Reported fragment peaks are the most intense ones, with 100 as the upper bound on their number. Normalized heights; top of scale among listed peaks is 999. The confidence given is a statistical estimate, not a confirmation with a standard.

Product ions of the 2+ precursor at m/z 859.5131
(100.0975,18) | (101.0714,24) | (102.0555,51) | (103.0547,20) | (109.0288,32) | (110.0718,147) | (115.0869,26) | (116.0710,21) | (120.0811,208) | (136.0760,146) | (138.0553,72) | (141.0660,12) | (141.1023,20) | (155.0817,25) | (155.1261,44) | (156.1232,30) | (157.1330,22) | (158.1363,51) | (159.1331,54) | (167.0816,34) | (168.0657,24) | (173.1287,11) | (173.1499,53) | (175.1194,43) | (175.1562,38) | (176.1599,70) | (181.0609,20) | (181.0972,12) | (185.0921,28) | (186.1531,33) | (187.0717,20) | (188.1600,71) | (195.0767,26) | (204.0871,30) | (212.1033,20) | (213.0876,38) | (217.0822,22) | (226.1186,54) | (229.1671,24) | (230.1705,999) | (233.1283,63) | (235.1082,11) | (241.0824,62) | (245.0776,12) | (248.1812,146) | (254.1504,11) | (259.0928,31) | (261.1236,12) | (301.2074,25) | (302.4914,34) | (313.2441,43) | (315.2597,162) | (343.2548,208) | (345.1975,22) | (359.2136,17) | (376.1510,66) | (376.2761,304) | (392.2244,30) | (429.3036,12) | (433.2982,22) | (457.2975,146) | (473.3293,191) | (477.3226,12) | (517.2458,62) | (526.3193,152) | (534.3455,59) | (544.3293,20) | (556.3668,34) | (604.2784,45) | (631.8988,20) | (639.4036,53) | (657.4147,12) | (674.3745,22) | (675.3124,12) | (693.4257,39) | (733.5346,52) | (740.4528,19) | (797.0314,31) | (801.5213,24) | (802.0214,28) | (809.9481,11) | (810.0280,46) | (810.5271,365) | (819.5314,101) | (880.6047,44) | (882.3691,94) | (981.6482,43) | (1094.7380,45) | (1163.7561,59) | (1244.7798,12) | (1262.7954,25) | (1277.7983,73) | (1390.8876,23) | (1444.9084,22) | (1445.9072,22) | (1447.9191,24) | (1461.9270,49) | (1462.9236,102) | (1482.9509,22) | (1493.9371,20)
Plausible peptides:
#1 [TMT6plex]-INS[Phospho]LTFK[TMT6plex]K[TMT6plex] - 98%
Mods: a TMT 6/10/11-plex tag on the N-terminus, phosphorylation on S3, a TMT 6/10/11-plex tag on K7 and a TMT 6/10/11-plex tag on K8
Precursor error: -1.8 ppm
Intensity explained: 47%
Taxon: Homo sapiens
Residues whose order the peaks leave open: none
Peaks accounted for: 230.1705 is cleaved tag, 810.5271 is prec-H3PO4++, 376.2761 is y_1+, 120.0811 is F immonium, 343.2548 is b_1+, 315.2597 is a_1+, 526.3193 is b_3-H3PO4+, 457.2975 is b_2+, 1277.7983 is y_7-H3PO4+, 1163.7561 is y_6-H3PO4+, 639.4036 is b_4-H3PO4+, 733.5346 is y_2+, 1094.7380 is y_5+, 880.6047 is y_3+, 981.6482 is y_4+, 740.4528 is b_5-H3PO4+, 1244.7798 is b_7-H3PO4+, 429.3036 is a_2+

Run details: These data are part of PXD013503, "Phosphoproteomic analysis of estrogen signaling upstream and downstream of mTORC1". The biological material was derived from Homo sapiens. Sample details: strain: MCF-7; material: cells; mixed conditions: estrogen; estrogen plus rapamycin. Data were collected on Q Exactive.